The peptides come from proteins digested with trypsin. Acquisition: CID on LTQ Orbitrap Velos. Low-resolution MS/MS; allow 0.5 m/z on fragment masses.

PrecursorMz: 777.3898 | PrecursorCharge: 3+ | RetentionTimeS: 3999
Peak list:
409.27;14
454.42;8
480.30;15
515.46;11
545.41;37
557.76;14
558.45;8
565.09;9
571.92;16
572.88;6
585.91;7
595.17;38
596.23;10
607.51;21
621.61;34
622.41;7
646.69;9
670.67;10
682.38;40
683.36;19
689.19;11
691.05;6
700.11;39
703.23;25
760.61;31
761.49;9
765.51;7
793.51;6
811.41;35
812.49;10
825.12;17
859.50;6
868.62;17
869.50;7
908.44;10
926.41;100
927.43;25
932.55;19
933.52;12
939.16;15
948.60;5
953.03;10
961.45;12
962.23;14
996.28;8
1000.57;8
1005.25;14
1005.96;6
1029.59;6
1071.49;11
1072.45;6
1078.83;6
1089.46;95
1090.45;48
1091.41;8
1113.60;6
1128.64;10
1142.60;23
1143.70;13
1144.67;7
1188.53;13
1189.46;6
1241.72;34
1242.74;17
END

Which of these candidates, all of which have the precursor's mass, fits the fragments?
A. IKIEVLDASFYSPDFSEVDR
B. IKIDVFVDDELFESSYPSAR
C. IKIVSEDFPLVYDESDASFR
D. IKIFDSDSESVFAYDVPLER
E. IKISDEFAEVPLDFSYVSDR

Answer: C (IKIVSEDFPLVYDESDASFR). How many b and y ions match? 5 for A, 2 for B, 27 for C, 4 for D and 2 for E.

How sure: 0.99
Labelled peaks: 409.27 = y3; 480.30 = y4; 682.38 = y6; 811.41 = y7; 926.41 = y8; 1089.46 = y9; 545.41 = y9++; 1188.53 = y10; 700.11 = y12++; 939.16 = y16++; 454.42 = b4; 932.55 = b8; 1029.59 = b9; 515.46 = b9++; 1142.60 = b10; 571.92 = b10++; 1241.72 = b11; 621.61 = b11++; 703.23 = b12++; 760.61 = b13++; 825.12 = b14++; 868.62 = b15++; 961.45 = b17++; 1005.25 = b18++; 1078.83 = b19++; 793.51 = y7-H2O; 908.44 = y8-H2O; 1071.49 = y9-H2O; 585.91 = y10-H2O++; 691.05 = y12-H2O++; 859.50 = b15-H2O++; 595.17 = y5 or y10++; 683.36 = y6 isotope; 812.49 = y7 isotope; 927.43 = y8 isotope; 933.52 = b8 isotope; 1090.45 = y9 isotope; 1143.70 = b10 isotope; 1189.46 = y10 isotope; 1242.74 = b11 isotope